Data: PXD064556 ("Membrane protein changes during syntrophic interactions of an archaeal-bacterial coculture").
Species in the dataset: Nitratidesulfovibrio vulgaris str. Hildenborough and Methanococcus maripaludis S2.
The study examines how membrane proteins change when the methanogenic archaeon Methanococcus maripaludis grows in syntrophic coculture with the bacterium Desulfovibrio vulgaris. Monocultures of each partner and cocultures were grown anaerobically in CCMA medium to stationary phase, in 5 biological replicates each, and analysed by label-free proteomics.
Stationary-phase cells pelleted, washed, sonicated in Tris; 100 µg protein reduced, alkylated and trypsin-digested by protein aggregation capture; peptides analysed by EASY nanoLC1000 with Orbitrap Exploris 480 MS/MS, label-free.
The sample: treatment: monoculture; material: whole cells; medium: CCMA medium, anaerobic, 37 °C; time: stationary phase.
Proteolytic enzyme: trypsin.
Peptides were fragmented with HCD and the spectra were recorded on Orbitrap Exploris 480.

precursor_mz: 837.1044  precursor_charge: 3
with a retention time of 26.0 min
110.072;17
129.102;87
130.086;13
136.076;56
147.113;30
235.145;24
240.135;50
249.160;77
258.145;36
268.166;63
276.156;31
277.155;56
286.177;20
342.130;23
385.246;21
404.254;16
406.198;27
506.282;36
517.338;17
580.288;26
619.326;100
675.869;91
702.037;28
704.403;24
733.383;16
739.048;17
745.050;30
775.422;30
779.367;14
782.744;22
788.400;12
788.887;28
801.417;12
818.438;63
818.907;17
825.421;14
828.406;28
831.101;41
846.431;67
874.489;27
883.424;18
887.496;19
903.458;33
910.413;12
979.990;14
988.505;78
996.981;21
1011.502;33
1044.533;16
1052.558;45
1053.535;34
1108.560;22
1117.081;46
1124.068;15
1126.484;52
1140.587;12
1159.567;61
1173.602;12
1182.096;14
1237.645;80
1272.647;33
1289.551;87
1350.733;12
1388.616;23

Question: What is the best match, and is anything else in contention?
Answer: YLEKGLNPEDLPEHVEELKEK (almost certain)

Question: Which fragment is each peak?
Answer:
110.072  imm. H
129.102  y1-H2O+
130.086  y1-NH3+
136.076  imm. Y
147.113  y1+
249.160  a2+
258.145  y2-H2O+
276.156  y2+
277.155  b2+
342.130  internal PED
404.254  y3+
406.198  b3+
506.282  y8++
517.338  y4+
580.288  b10++
619.326  y10++
675.869  y11++
702.037  y18+++
704.403  b6+
733.383  y12++
745.050  y19+++
775.422  y6+
782.744  y20+++
801.417  b7-NH3+
818.438  b7+
831.101  parent-H2O+++
846.431  y14++
874.489  y7+
903.458  y15++
979.990  y17-NH3++
988.505  y17++
996.981  b17++
1044.533  b9+
1052.558  y18++
1053.535  b18++
1108.560  b19-H2O++
1117.081  y19++
1140.587  y9+
1159.567  b10+
1182.096  b20++
1237.645  y10+
1272.647  b11+
1350.733  y11+